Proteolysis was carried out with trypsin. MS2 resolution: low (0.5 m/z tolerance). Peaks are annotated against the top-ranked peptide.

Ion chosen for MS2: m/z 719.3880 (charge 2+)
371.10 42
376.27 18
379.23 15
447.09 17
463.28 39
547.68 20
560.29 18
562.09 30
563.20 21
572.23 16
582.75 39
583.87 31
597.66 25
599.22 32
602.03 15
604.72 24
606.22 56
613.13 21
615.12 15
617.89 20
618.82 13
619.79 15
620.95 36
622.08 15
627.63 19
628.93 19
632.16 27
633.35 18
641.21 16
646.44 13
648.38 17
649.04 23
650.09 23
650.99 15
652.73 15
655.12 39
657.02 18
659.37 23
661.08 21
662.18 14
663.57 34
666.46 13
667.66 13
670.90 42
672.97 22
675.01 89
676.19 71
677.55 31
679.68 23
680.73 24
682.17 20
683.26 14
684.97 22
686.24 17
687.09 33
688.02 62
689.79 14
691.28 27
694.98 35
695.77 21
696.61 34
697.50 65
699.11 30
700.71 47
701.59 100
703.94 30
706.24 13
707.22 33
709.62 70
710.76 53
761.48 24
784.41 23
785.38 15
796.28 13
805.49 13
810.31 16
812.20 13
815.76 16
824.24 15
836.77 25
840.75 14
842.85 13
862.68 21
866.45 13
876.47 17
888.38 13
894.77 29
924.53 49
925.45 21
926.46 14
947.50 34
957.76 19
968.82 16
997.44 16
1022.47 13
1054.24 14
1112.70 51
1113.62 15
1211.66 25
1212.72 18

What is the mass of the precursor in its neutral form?
The expression (m/z − 1.00728) × 2 evaluates to 1436.761 Da.

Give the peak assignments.
y4+ = 376.27, y5+ = 463.28, y8+ = 761.48, y9+ = 924.53, y11+ = 1112.70, y12+ = 1211.66, b6+ = 677.55, b7+ = 805.49, b8+ = 876.47, b6-H2O+ = 659.37, y9+ M+1 = 925.45, y11+ M+1 = 1113.62, y12+ M+1 = 1212.72

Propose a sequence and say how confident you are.
* LIVSTYQAVSGSGR: confident, 99%

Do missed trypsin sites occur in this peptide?
The peptide contains none.

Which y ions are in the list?
y4, y5, y8, y9, y11 and y12.